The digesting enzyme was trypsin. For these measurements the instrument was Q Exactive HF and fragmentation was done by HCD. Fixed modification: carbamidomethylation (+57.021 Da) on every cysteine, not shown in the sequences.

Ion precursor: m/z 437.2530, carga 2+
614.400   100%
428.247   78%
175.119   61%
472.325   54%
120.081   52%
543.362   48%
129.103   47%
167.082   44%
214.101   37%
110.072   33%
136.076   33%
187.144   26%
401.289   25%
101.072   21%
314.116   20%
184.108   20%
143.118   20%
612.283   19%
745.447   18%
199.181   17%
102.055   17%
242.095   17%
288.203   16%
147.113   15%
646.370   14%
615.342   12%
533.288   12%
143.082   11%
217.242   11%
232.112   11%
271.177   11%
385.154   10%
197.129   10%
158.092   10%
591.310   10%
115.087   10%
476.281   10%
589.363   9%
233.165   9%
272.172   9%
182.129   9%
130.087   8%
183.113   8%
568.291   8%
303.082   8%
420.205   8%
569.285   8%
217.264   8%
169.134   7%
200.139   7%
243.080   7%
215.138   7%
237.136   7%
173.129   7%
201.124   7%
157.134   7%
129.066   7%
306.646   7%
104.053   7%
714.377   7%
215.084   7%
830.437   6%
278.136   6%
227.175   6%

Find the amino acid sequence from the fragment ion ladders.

Since the precursor at m/z 437.2530 has charge 2+, its neutral mass is 872.491 Da.

y-ion ladder, read starting at the C-terminus, from H2O plus a proton (19.018):
y1 175.119: +156.101 = R
y2 288.203: +113.084 = L/I
y3 401.289: +113.086 = L/I
y4 472.325: +71.036 = A
y5 543.362: +71.037 = A
y6 614.400: +71.038 = A
y7 745.447: +131.047 = M
Remaining mass between the last y ion and MH+: 128.05 = Q

The peptide that matches is QMAAALLR, with a calculated mass of 872.490 Da. The masses do not tell L from I, so that choice is not read from the ladders.

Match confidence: 0.99
Fragment annotation:
101.072: a1
104.053: imm(M)
115.087: int(AA-CO)
143.082: int(AA)
158.092: y1-NH3
175.119: y1
199.181: int(LL-CO)
227.175: int(LL)
232.112: a2
242.095: b2-H2O
243.080: b2-NH3
271.177: y2-NH3
288.203: y2
314.116: b3-NH3
385.154: b4-NH3
401.289: y3
428.247: p-H2O 2+
472.325: y4
543.362: y5
568.291: b6-H2O
614.400: y6
745.447: y7